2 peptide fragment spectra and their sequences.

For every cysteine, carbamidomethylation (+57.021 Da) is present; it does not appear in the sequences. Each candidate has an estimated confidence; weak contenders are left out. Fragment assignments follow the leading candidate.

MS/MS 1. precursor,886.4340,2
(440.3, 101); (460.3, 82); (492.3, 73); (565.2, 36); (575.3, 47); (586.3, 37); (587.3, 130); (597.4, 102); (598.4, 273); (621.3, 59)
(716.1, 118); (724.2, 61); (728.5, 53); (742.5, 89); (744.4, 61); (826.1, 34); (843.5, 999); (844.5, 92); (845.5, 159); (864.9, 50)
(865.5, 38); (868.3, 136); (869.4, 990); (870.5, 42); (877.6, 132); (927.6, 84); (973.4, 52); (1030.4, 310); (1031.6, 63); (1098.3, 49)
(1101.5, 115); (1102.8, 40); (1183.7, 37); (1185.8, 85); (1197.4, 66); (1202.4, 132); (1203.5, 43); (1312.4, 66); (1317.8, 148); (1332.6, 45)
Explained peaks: 440.3 (y4), 587.3 (y5), 845.5 (y7), 973.4 (y8), 1030.4 (y9), 1101.5 (y10), 1202.4 (y11), 1317.8 (y12), 716.1 (y13++), 742.5 (b7), 927.6 (b9), 1185.8 (b11), 1332.6 (b12), 724.2 (b7-H2O), 877.6 (parent-H2O++), 1031.6 (y9 13C), 1203.5 (y11 13C)
Top candidate: LDILDTAGQEEFGAMR(+6)
Chance of being right: 99%
Calculated mass: 1770.8554 Da
Intensity explained: 35%
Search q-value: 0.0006

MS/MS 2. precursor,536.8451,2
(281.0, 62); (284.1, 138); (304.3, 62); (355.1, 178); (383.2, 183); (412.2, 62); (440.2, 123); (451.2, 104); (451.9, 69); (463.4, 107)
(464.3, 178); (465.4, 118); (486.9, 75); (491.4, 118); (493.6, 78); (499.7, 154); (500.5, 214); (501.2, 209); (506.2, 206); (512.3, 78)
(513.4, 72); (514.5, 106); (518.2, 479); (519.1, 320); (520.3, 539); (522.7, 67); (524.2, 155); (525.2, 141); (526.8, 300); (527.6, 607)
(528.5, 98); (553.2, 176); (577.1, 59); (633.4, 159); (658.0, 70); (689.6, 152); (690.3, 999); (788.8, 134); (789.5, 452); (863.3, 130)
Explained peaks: 520.3 (y5), 633.4 (y6), 690.3 (y7), 789.5 (y8), 451.9 (y9++), 284.1 (b3), 383.2 (b4), 440.2 (b5), 553.2 (b6), 355.1 (a4), 412.2 (a5), 527.6 (parent-H2O++)
Top candidate: IGIVGLPNVGK(+6)
Chance of being right: 99%
Calculated mass: 1071.6748 Da
Intensity explained: 48%
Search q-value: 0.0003

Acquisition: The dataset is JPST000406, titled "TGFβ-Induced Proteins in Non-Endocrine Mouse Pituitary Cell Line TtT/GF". Species sampled: Mus musculus. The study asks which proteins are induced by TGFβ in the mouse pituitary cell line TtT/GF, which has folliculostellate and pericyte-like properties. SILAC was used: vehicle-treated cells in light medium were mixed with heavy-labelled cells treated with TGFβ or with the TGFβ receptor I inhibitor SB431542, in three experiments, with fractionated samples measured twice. Proteolysis was carried out with trypsin. Analysis was carried out on LTQ Orbitrap. Expect fragment mass errors of up to 0.5 m/z.